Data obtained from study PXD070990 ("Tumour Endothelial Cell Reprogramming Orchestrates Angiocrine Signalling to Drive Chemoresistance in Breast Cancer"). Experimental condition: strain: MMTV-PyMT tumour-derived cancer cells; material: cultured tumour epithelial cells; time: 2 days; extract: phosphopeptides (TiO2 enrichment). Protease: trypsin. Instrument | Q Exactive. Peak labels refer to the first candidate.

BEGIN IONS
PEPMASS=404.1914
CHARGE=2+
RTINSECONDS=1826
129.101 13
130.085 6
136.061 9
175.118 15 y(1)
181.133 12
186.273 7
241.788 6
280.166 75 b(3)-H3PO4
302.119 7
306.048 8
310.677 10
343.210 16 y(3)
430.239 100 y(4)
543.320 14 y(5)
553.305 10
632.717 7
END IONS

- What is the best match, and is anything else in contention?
  S[+79.9663]PLSPAR
Probability correct: 98%

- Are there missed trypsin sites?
  No missed sites.

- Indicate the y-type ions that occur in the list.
  y1, y3, y4 and y5.

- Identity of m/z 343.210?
  The ion y(3) accounts for m/z 343.210: the last 3 residues (PAR), charge 1+.

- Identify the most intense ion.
  The peak at m/z 430.239 is the ion y(4), which here means the last 4 residues (SPAR), charge 1+.